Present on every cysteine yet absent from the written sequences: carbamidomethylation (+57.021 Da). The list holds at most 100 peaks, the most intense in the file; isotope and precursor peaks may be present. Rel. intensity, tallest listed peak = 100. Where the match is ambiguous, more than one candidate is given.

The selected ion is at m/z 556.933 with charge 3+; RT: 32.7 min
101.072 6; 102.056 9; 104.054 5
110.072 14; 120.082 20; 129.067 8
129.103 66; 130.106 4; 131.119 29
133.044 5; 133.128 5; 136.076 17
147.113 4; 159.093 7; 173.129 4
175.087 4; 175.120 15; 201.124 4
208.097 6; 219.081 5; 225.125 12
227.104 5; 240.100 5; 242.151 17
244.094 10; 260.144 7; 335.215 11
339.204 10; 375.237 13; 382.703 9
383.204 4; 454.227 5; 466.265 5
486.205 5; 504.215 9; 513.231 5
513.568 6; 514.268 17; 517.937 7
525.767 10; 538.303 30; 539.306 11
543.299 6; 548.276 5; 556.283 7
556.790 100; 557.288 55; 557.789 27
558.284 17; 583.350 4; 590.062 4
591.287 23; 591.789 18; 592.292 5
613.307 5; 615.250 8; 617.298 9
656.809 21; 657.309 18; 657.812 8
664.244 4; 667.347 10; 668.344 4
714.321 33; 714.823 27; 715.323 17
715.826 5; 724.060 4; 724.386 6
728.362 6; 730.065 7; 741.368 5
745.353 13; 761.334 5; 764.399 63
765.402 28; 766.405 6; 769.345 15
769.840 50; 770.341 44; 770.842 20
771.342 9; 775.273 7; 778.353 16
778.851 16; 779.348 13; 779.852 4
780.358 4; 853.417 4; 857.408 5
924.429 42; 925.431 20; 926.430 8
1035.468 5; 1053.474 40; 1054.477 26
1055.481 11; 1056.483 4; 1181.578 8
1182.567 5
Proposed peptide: IQDMKECPEYTVR 0.99
PTMs: only the fixed ones | Chemical formula: C70H113N19O24S2 | Matched intensity: 60% | Bond coverage: 11 of 12 | Protein match: Tyrosine-protein phosphatase non-receptor type 7 (PTPN7, P35236) | Position in protein: 222-234 | Organism: Homo sapiens | Neutral mass: 1667.777 Da | Order not shown by the fragments: T11-V12
Ion assignments:
ion	m/z
y1 +R	175.120
y3 +TV	375.237
y4 +Y	538.303
y5 +E	667.347
y6 +P	764.399
y6²⁺	382.703
y7 +C	924.429
y8 +E	1053.474
y9 +K	1181.578
y9²⁺	591.287
y10²⁺ +M	656.809
y11²⁺ +D	714.321
y12²⁺ +Q	778.353
b2 +IQ	242.151
b6	745.353
y8-H2O	1035.468
y12-H2O²⁺	769.345
y12-NH3²⁺	769.840
b2-NH3	225.125
TV-CO internal	173.129
TV internal	201.124
PE internal	227.104
QD internal	244.094
MK internal	260.144
DMKE internal	504.215
immonium Q	101.072
immonium E	102.056
immonium M	104.054
immonium C(cam)	133.044
immonium Y	136.076
y6²⁺ 13C	383.204
y4 13C	539.306
y9²⁺ 13C	591.789
y9²⁺ 13C2	592.292
y10²⁺ 13C	657.309
y10²⁺ 13C2	657.812
y5 13C	668.344
y11²⁺ 13C	714.823
y11²⁺ 13C2	715.323
y11²⁺ 13C3	715.826
y6 13C	765.402
y6 13C2	766.405
y12-NH3²⁺ 13C	770.341
y12-NH3²⁺ 13C2	770.842
y12-NH3²⁺ 13C3	771.342
y12²⁺ 13C	778.851
y12²⁺ 13C2	779.348
y12²⁺ 13C3	779.852
y7 13C	925.431
y7 13C2	926.430
y8 13C	1054.477
y8 13C2	1055.481
y8 13C3	1056.483

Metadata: The sample was prepared from Homo sapiens. Experimental condition: extract: whole proteome; method: triplex SILAC (light/medium/heavy), basic reversed-phase fractionation, Q Exactive; silac mix: light DMSO, medium lenalidomide 1 uM, heavy lenalidomide 10 uM; fraction: 15. Protein digestion was performed with trypsin. Precursors were fragmented using HCD.